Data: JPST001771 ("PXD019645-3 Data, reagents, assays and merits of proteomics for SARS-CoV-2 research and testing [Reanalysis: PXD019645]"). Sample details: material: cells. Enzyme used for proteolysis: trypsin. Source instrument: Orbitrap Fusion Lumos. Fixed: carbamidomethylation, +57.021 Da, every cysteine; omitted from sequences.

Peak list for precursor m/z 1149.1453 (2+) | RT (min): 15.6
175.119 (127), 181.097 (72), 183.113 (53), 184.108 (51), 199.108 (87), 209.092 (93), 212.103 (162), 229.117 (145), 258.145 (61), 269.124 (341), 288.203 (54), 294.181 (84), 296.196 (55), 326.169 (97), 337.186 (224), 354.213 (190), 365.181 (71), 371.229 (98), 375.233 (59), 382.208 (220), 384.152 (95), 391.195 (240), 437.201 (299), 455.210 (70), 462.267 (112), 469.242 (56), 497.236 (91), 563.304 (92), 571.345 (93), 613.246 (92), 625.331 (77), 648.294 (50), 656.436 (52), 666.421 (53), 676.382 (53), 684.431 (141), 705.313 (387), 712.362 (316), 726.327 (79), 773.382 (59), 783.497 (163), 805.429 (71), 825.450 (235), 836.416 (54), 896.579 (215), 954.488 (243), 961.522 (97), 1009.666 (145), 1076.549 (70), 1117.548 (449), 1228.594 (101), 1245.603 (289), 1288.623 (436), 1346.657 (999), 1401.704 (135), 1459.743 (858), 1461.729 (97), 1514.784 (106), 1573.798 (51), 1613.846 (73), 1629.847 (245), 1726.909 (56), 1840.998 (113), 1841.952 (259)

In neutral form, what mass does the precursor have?
With 1.00728 as the proton mass, (m/z − 1.00728) × 2 = 2296.276 Da.

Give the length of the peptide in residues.
It has 21 residues.

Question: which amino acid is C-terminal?
K = lysine.

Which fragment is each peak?
258.145 b2; 326.169 int(LPD); 371.229 b3; 563.304 y5; 571.345 b5; 613.246 int(PDDGVE); 656.436 a6; 666.421 b6-H2O; 676.382 y6; 684.431 b6; 783.497 b7; 805.429 y7; 896.579 b8; 961.522 y9; 1009.666 b9; 1076.549 y10; 1288.623 y12; 1401.704 y13; 1514.784 y14; 1613.846 y15

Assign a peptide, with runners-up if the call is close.
KELSLLVLLPDDGVELSTVEK, 99%

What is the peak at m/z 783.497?
That's b7 at m/z 783.497, in other words the first 7 residues (KELSLLV), charge 1+.

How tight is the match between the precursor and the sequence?
By calculation the m/z is 1149.1461, which means an error of -0.7 ppm.

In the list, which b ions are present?
b2, b3, b5, b6, b7, b8 and b9.